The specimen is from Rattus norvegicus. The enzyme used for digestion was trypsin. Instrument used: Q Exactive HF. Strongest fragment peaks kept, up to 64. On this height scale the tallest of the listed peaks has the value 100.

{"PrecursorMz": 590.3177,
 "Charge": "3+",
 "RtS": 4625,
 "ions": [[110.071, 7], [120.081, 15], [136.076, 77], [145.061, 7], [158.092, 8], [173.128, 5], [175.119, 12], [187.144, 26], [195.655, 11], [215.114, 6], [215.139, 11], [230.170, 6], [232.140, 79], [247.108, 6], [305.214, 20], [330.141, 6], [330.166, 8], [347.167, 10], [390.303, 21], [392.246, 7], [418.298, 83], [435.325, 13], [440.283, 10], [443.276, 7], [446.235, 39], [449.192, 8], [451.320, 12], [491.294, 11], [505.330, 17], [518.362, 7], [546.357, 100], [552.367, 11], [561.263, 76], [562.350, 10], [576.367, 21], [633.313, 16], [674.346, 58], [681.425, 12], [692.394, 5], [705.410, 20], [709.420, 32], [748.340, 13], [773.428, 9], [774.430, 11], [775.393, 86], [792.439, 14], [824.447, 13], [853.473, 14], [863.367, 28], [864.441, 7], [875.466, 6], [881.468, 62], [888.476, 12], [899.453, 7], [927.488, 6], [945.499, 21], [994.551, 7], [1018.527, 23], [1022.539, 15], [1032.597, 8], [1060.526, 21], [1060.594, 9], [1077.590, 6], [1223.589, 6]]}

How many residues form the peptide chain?
The peptide has 13 residues.

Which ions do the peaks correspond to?
175.119 -> y1 +R; 232.140 -> y2 +G; 347.167 -> y3 +D; 446.235 -> y4 +V; 561.263 -> y5 +D; 674.346 -> y6 +L; 775.393 -> y7 +T; 888.476 -> y8 +L; 945.499 -> y9 +G; 1060.526 -> y10 +N[Deamidated]; 1223.589 -> y11 +Y; 418.298 -> b1 +[TMTpro]-I; 546.357 -> b2 +Q; 709.420 -> b3 +Y; 824.447 -> b4 +N[Deamidated]; 881.468 -> b5 +G; 994.551 -> b6 +L; 158.092 -> y1-NH3; 215.114 -> y2-NH3; 330.141 -> y3-NH3; 927.488 -> y9-H2O; 692.394 -> b3-NH3; 864.441 -> b5-NH3; 1077.590 -> b7-H2O; 390.303 -> a1; 518.362 -> a2; 681.425 -> a3; 853.473 -> a5; 187.144 -> internal-LT-CO; 215.139 -> internal-LT; 330.166 -> internal-TLD; 136.076 -> imm. Y; 305.214 -> intact tag

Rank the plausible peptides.
[TMTpro]-IQYN[Deamidated]GLTLDVDGR
P(correct): 0.99